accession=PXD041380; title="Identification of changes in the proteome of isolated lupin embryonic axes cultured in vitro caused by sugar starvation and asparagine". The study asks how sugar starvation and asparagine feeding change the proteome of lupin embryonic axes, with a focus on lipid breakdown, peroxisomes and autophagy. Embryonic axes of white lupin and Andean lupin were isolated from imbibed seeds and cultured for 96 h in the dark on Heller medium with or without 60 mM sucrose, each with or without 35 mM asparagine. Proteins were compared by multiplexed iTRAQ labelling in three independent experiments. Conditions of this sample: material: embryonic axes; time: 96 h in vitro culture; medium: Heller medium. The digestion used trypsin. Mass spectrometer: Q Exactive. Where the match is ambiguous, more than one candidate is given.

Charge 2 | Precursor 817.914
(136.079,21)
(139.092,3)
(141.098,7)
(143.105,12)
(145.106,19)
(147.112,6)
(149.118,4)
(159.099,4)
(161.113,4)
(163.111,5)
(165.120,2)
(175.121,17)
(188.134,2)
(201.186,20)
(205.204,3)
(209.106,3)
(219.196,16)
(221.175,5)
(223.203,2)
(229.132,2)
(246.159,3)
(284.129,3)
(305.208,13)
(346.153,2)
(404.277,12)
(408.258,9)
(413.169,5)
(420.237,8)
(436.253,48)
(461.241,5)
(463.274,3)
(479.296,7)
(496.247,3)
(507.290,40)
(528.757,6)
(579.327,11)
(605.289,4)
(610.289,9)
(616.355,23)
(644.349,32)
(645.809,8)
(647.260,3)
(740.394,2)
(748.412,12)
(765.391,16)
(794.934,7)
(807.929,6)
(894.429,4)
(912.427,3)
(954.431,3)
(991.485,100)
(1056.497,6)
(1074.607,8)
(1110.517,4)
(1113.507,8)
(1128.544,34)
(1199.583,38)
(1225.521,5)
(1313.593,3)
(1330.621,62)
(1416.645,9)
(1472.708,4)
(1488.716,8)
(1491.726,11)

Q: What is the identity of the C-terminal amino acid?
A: Arginine [R].

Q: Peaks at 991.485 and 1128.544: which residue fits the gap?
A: Here the gap is 137.059, a match for histidine (H) with its residue mass of 137.059.

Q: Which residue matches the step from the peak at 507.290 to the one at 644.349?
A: The gap comes to 137.059. The residue that fits is histidine (H), residue mass 137.059.

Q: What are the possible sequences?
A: [iTRAQ8plex]-MAHPEGEYAVAR (confidence 0.99)

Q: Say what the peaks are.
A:
991.49 → y9
436.25 → b1
507.29 → b2
1199.58 → y11
1128.54 → y10
644.35 → b3
616.36 → a3
175.12 → y1
765.39 → y7
579.33 → y5
610.29 → b8++
408.26 → a1
645.81 → b9++
479.30 → a2
1056.50 → b7
528.76 → b7++
413.17 → internal PEGE
894.43 → y8
246.16 → y2
496.25 → y9++
229.13 → y2-NH3

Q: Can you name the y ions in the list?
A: y1, y2, y5, y7, y8, y9, y10 and y11.

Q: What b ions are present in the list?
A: b1, b2, b3, b7, b8 and b9.